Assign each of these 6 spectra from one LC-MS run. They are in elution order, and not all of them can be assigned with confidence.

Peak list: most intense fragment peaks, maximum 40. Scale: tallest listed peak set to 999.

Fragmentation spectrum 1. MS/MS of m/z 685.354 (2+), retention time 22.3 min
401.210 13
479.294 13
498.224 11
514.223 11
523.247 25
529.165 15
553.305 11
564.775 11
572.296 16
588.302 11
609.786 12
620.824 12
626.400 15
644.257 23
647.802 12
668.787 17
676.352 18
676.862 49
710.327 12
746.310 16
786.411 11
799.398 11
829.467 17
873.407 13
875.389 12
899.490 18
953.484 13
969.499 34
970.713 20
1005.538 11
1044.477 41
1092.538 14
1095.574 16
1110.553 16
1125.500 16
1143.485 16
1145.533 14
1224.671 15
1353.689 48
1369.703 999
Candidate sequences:
#1 ILVGNKNDDPER - fairly confident, 90%
Explained intensity: 69%; Bond coverage: 3 of 11; Protein: Ras-related protein Rab-35 (RAB35, Q15286); Precursor neutral mass: 1368.693 Da
Assigned peaks: y3 = 401.210; b5-H2O = 479.294; y4-H2O = 498.224; y9-NH3²⁺ = 514.223; precursor-H2O²⁺ = 676.352; y7 = 873.407; b9 = 969.499; y9 = 1044.477; precursor = 1369.703

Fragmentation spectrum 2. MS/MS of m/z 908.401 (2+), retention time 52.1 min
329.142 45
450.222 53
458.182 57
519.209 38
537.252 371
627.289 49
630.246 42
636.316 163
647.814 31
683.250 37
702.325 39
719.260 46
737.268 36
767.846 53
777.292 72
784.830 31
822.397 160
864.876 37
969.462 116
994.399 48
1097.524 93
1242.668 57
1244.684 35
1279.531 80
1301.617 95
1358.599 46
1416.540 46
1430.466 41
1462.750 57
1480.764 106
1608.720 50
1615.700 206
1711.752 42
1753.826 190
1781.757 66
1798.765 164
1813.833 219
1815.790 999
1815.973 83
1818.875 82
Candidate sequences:
#1 AEQEGGM[Oxidation]QFWVSSESK - confident, 99%
Explained intensity: 35%; Bond coverage: 9 of 15; Protein: CD109 antigen (CD109, Q6YHK3); Precursor neutral mass: 1814.787 Da
Assigned peaks: b3 = 329.142; y4 = 450.222; b4 = 458.182; y5 = 537.252; y6 = 636.316; b7 = 719.260; y7 = 822.397; y8 = 969.462; b9 = 994.399; y9 = 1097.524; b11 = 1279.531; y12 = 1358.599; y14 = 1615.700

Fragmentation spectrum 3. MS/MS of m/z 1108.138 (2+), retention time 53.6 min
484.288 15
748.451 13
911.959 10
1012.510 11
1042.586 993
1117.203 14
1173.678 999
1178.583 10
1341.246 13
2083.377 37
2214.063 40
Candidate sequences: none found
Precursor neutral mass: 2214.261 Da

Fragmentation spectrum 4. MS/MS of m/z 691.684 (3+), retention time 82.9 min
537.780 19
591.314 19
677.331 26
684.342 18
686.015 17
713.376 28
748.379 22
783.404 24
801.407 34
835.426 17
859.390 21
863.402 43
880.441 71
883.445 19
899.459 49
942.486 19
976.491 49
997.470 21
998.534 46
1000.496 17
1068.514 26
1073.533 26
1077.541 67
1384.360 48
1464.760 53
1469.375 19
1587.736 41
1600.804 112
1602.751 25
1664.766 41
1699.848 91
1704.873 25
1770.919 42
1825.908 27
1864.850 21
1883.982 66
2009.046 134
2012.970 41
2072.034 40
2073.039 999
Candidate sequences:
#1 [Acetyl]-M[Oxidation]LAVHFDKPGGPENLYVK - fairly confident, 90%
Explained intensity: 60%; Bond coverage: 7 of 17; Protein: Quinone oxidoreductase PIG3 (TP53I3, Q53FA7); Precursor neutral mass: 2072.030 Da
Assigned peaks: precursor-NH3³⁺ = 686.015; y6-NH3 = 748.379; y17²⁺ = 942.486; y9 = 976.491; b8 = 1000.496; y10 = 1073.533; y14 = 1600.804; b15 = 1664.766; y15 = 1699.848; y16 = 1770.919; y17 = 1883.982; precursor = 2073.039

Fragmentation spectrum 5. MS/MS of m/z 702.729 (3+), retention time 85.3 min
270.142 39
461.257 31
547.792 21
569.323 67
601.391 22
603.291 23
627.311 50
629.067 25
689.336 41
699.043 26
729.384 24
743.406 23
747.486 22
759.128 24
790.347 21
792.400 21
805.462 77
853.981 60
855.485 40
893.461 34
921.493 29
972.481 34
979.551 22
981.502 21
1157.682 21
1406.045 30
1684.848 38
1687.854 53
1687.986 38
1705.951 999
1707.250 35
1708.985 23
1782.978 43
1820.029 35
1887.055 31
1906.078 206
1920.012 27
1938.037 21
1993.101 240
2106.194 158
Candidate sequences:
#1 ISSLPVSRPISPSPSAILER - tentative, 60%
#2 none of these - tentative, 40%
Precursor neutral mass: 2105.165 Da
Assigned peaks: b3-H2O = 270.142; y16 = 1705.951; y18 = 1906.078; y19 = 1993.101; precursor = 2106.194

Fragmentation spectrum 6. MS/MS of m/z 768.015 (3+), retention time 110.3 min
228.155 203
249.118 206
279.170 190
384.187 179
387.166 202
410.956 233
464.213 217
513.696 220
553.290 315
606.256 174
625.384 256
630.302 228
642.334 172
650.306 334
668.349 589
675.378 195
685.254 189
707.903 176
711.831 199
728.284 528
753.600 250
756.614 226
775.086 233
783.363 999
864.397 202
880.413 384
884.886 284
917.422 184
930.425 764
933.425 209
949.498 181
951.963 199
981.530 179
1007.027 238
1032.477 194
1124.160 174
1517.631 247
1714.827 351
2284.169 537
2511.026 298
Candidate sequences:
#1 EQFLQYAYDITFDPDTAHK - fairly confident, 90%
Explained intensity: 30%; Bond coverage: 5 of 18; Protein: Tripartite motif-containing protein 16 (TRIM16, O95361); Precursor neutral mass: 2301.023 Da
Assigned peaks: b3-H2O = 387.166; y11²⁺ = 630.302; y6 = 668.349; y12²⁺ = 711.831; y7 = 783.363; b7 = 880.413; y8 = 930.425

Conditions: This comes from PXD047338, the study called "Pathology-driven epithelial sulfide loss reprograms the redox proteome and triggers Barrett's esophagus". Sample source (organism): Homo sapiens. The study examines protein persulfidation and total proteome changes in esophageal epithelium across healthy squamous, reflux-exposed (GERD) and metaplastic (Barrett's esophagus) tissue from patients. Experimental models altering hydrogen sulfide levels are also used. Recorded for this sample: material: esophageal biopsy. Digest: trypsin. Run on timsTOF Pro 2.